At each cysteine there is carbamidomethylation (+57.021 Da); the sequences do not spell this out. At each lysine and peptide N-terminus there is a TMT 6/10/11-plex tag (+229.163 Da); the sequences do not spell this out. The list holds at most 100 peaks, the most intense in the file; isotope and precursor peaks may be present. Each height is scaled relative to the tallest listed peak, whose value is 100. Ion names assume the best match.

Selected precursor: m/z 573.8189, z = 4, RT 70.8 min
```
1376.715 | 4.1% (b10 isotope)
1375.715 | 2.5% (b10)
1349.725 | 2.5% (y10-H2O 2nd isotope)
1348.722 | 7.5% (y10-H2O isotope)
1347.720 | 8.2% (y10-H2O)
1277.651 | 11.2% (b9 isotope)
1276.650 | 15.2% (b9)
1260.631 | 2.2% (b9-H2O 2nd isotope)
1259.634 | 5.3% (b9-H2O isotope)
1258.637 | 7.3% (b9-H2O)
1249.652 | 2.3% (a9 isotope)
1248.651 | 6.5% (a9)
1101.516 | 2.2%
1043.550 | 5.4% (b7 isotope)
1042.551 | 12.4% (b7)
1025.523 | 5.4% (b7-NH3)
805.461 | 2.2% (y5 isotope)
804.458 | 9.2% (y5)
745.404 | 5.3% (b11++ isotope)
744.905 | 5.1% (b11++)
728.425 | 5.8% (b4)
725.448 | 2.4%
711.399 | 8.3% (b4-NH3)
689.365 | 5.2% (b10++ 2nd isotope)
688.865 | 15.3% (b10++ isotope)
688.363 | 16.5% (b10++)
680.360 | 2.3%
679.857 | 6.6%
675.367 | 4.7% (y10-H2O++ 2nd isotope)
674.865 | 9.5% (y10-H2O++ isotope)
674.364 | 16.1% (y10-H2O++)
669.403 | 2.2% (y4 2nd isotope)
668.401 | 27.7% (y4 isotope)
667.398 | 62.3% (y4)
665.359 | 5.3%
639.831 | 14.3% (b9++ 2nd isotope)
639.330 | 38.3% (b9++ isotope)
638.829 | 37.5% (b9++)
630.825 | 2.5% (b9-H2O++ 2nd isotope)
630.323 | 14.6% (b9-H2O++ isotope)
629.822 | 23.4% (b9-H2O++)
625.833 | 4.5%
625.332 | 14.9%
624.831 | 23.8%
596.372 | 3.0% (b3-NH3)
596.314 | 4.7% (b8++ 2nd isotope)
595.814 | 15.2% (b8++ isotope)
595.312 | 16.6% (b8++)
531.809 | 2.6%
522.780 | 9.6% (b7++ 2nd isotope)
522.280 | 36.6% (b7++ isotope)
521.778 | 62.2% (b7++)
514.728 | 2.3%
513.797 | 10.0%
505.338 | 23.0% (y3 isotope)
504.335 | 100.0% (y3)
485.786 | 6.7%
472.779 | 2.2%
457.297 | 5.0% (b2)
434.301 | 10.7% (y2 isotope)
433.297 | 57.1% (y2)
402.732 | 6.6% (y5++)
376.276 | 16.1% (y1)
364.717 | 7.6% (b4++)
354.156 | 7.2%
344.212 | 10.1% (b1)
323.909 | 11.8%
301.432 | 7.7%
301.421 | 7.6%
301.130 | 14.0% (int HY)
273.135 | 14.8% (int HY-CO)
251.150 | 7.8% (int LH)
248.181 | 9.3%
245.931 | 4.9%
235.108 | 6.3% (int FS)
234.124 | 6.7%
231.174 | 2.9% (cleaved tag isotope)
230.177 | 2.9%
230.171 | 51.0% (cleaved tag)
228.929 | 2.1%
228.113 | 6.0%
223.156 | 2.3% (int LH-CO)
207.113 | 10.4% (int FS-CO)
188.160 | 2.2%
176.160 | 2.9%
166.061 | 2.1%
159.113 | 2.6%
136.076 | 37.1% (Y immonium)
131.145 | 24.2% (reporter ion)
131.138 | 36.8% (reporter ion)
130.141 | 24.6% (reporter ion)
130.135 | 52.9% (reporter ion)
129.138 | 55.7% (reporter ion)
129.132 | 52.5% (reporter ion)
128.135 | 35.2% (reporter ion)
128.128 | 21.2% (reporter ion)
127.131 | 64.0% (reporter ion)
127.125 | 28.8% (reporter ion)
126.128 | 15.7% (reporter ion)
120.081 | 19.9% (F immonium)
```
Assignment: NLRDQADFSVLHYAGK - very high, 99%
Modified residues: only the fixed ones
Calculated monoisotopic mass: 2291.2428 Da
Mass error: +1.6 ppm
Matched intensity: 90%
Bonds covered: 12 of 15
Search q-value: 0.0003
Source protein: Myosin-14 (Myh14, Q6URW6)
Organism: Mus musculus

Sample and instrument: The analysed material came from Mus musculus. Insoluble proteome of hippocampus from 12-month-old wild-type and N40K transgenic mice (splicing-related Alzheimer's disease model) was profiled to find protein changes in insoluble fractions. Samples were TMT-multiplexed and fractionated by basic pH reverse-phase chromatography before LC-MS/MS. Recorded for this sample: run type: fraction series; material: hippocampus; time: 12 months of age; extract: RIPA-insoluble fraction (8 M urea, 2% SDS); tmt mix: wild type and N40K transgenic; fraction: 15. Protease for the digest: trypsin. Which instrument and fragmentation? Q Exactive HF and HCD.